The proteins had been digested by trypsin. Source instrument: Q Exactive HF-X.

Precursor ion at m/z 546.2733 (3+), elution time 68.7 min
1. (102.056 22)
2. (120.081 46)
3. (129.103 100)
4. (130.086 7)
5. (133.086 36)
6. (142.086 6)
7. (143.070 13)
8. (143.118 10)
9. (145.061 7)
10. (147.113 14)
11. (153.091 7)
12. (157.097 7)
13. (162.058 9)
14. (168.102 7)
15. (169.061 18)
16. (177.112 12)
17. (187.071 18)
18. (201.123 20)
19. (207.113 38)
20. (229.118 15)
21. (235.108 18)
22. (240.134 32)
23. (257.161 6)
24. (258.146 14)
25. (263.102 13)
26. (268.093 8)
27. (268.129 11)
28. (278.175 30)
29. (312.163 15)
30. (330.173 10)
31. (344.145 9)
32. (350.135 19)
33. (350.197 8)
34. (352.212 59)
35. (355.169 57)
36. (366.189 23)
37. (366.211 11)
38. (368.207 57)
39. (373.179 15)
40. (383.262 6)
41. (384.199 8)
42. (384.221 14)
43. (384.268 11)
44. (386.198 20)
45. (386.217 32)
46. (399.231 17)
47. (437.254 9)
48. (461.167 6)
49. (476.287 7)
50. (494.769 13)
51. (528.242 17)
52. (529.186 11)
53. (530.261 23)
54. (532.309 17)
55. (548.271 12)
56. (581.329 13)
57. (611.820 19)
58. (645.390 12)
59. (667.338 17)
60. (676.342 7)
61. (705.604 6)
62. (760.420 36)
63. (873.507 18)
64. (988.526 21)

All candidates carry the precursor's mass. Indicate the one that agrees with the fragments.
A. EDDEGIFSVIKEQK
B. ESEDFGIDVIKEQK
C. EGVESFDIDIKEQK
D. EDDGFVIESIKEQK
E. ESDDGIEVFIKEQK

The peptide is EGVESFDIDIKEQK (C).

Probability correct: 0.99
Labelled peaks: y(1) at 147.11; y(4) at 532.31; y(5) at 645.39; y(6) at 760.42; y(7) at 873.51; y(7)^2 at 437.25; y(8) at 988.53; y(8)^2 at 494.77; y(10)^2 at 611.82; y(11)^2 at 676.34; b(2) at 187.07; y(1)-H2O at 129.10; y(1)-NH3 at 130.09; y(2)-H2O at 257.16; y(11)-H2O^2 at 667.34; b(2)-H2O at 169.06; b(3)-H2O at 268.13; a(1) at 102.06; a(3) at 258.15; internal DID at 344.15; internal SFD at 350.14; immonium F at 120.08